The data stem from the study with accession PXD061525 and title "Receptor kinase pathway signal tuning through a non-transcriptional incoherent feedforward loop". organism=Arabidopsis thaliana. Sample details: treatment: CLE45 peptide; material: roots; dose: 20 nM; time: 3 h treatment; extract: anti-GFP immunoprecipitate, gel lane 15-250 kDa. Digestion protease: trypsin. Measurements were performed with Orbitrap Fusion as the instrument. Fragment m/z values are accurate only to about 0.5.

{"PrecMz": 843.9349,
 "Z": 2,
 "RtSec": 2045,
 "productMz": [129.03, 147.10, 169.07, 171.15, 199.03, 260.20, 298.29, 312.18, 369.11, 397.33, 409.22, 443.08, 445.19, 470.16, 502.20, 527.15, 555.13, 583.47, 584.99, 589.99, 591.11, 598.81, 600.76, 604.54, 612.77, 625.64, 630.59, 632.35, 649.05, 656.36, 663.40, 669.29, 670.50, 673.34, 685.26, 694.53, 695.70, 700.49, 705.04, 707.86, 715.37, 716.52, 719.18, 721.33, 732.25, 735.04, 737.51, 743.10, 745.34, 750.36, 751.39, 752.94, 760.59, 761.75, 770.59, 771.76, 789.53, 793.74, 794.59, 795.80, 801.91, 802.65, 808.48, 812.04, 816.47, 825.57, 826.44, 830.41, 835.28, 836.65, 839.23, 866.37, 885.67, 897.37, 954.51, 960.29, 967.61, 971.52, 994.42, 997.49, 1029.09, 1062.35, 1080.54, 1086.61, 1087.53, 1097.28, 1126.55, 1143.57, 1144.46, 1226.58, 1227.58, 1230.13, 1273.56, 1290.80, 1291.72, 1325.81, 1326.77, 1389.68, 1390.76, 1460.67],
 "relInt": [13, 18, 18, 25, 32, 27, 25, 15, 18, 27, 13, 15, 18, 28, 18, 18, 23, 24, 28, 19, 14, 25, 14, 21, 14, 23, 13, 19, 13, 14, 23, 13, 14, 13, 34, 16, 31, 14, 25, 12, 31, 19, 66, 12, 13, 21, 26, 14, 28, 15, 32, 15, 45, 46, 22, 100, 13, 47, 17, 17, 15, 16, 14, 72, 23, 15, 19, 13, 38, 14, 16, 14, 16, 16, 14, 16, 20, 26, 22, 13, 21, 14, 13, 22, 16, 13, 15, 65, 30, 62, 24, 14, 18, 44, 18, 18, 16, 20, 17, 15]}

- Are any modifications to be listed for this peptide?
  Yes, the following: oxidation on M5.

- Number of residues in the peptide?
  Number of residues: 15.

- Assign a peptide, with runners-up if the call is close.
  TPVVM(ox)GDEPDKEILK
Est. probability: 99%
Also possible: n/a

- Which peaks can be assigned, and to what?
  y1-H2O+ = 129.03, y1+ = 147.10, a2+ = 171.15, b2+ = 199.03, y2+ = 260.20, b3+ = 298.29, b4+ = 397.33, y4+ = 502.20, y5+ = 630.59, y12++ = 695.70, y6+ = 745.34, y14++ = 793.74, p-H2O++ = 835.28, y8-NH3+ = 954.51, y8+ = 971.52, y9+ = 1086.61, y9+ 13C = 1087.53, y10-NH3+ = 1126.55, y10+ = 1143.57, y10+ 13C = 1144.46, y11-NH3+ = 1273.56, y11+ = 1290.80, y11+ 13C = 1291.72, y12+ = 1389.68, y12+ 13C = 1390.76

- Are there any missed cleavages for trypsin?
  1, namely after K11.